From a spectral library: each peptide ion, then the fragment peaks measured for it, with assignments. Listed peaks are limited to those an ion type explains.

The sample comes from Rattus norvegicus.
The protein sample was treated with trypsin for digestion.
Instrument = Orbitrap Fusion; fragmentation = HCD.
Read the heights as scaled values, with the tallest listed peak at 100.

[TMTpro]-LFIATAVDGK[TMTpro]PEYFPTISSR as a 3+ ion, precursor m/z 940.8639
```text
120.0808/8 immonium F
158.0921/5 y1-NH3
175.1189/25 y1
199.1075/7 int. PT
227.1027/8 int. PE
233.1647/8 int. FI-CO
261.1595/7 int. FI
262.1508/8 y2
305.2143/60 whole tag
332.1565/6 y3-NH3
349.1828/20 y3
390.1659/8 int. PEY
390.3034/42 a1
418.2984/100 b1
490.3307/14 int. GK[TMTpro]
537.3717/12 a2
565.3668/80 b2
643.3412/7 y6-NH3
650.4561/13 a3
660.3672/45 y6
678.4506/47 b3
749.4877/24 b4
807.4354/16 y7
812.9991/10 b10++
832.5237/5 b5-H2O
843.4617/25 y12++
843.9634/38 y12++ 13C
850.5346/14 b5
903.5612/8 b6-H2O
921.5718/15 b6
970.4988/17 y8
971.5016/17 y8 13C
1020.6404/10 b7
1135.6669/12 b8
1136.6713/13 b8 13C
1196.5938/57 y10
1197.5972/84 y10 13C
1685.9154/7 y12
1686.9188/11 y12 13C
```
Confidence in the match: 0.99

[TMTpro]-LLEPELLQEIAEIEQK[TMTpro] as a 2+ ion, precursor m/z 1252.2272
```text
227.1025/13 int. EP
305.2145/43 whole tag
314.1718/7 int. EIA
340.1865/18 int. LEP
390.3033/24 a1
418.2985/81 b1
451.3199/40 y1
503.3887/8 a2
531.3821/65 b2
562.3524/12 y2-NH3
579.3785/17 y2
632.4289/12 a3
660.4244/100 b3
708.4217/21 y3
821.5051/11 y4
886.5186/14 b5
999.6027/16 b6
1021.5809/15 y6
1112.6860/19 b7
1134.6704/10 y7
```
Confidence in the match: 0.99

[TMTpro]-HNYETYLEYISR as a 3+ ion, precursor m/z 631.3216
```text
136.0756/58 immonium Y
175.1189/28 y1
221.6401/34 b1++
237.1231/10 int. TY-CO
243.1336/10 int. LE
245.1243/12 y2-NH3
262.1508/10 y2
265.1180/12 int. TY
278.6616/100 b2++
293.1131/7 int. YE
305.2142/22 whole tag
360.1930/27 b3++
375.2349/14 y3
406.1971/10 int. YLE
414.2782/18 a1
424.7145/27 b4++
442.2731/70 b1
466.2330/29 b5-H2O++
475.2383/12 b5++
538.2983/33 y4
556.3163/33 b2
667.3408/32 y5
780.4248/30 y6
943.4890/17 y7
1044.5369/16 y8
1045.5392/21 y8 13C
1173.5798/10 y9
1174.5802/12 y9 13C
```
Confidence in the match: 0.99

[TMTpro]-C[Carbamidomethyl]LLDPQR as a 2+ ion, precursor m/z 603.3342
```text
157.1084/2 y1-H2O
158.0924/4 y1-NH3
175.1190/49 y1
226.1186/6 int. PQ
286.1509/3 y2-NH3
305.2144/3 whole tag
382.2198/3 y3-H2O
383.2037/10 y3-NH3
400.2302/100 y3
437.2502/2 a1
465.2449/7 b1
550.3340/2 a2
578.3289/6 b2
691.4128/4 b3
806.4396/24 b4
```
Confidence in the match: 0.85

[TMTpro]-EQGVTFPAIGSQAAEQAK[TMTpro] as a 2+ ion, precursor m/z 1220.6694
```text
169.0972/6 int. PA
282.1810/8 int. PAI
305.2144/40 whole tag
406.2621/17 a1
434.2568/79 b1
451.3198/100 y1
522.3568/60 y2
534.3200/7 a2
554.2932/8 int. PAIGSQ
562.3153/46 b2
619.3364/65 b3
632.4061/7 y3-H2O
633.3881/16 y3-NH3
650.4150/42 y3
690.4099/56 a4
718.4049/95 b4
761.4466/10 y4-H2O
779.4578/33 y4
791.4583/9 a5
801.4420/40 b5-H2O
819.4523/94 b5
850.4939/39 y5
921.5309/25 y6
938.5250/32 a6
948.5100/53 b6-H2O
966.5203/82 b6
1032.5658/6 y7-NH3
1049.5914/7 y7
1063.5736/6 b7
1106.6116/7 a8
1134.6105/29 b8
1136.6198/13 y8
1193.6431/47 y9
1212.1553/6 prec-NH3++
1247.6926/18 b9
1306.7262/16 y10
1377.7629/6 y11
1456.8104/7 y12-H2O
1474.8157/48 y12
1519.8096/5 b12
1621.8875/8 y13
1722.9341/7 y14
```
Confidence in the match: 0.99